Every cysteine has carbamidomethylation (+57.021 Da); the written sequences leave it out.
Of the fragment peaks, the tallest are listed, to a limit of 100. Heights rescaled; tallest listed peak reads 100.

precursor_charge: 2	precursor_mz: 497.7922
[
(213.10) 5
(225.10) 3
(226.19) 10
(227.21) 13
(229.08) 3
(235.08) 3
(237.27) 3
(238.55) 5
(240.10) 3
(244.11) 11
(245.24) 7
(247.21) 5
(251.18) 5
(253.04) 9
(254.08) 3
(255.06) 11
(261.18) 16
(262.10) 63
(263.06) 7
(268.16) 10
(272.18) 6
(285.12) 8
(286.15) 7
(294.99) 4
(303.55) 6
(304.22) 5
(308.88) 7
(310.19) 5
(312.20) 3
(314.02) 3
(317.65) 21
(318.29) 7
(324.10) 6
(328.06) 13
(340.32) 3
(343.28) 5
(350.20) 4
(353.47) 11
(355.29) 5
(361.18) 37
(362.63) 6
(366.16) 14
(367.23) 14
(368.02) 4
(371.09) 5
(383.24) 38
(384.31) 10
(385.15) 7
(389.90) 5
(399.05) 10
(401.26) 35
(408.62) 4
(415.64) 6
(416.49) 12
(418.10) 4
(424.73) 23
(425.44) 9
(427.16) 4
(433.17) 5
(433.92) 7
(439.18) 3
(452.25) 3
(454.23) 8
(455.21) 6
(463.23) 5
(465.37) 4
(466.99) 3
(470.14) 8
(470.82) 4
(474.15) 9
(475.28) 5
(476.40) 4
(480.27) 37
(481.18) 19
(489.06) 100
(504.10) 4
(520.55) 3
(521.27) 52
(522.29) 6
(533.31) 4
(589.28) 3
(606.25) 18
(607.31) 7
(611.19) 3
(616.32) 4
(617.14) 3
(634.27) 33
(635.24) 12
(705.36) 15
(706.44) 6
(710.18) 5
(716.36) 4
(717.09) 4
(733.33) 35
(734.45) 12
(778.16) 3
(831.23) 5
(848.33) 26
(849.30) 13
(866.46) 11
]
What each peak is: 489.06 -> precursor-H2O^2+, 262.10 -> y2, 521.27 -> b4, 361.18 -> y3, 733.33 -> b6, 634.27 -> b5, 848.33 -> b7, 424.73 -> b7^2+ or y7-H2O^2+, 317.65 -> b5^2+, 261.18 -> b4^2+, 705.36 -> a6, 366.16 -> b3-H2O, 849.30 -> b7 isotope, 635.24 -> b5 isotope, 734.45 -> b6 isotope, 866.46 -> y7, 244.11 -> y2-H2O, 268.16 -> b2-NH3, 474.15 -> y4, 285.12 -> b2, 522.29 -> b4 isotope, 716.36 -> b6-NH3, 616.32 -> b5-H2O
ID: QRVHIVDK
Estimated confidence: 99%
Mods: none
Cleavages seen: 6 of 7
Source protein: UDP-glucose 6-dehydrogenase TuaD (tuaD, O32271)
Residues: 293-300
Species: Bacillus subtilis
Order not shown by the fragments: V3-H4

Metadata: The sample is from Bacillus subtilis subsp. subtilis NCIB 3610 = ATCC 6051 = DSM 10. Digestion of the proteins employed trypsin. Tandem mass spectra were obtained by HCD. Fragment tolerance: 0.5 m/z.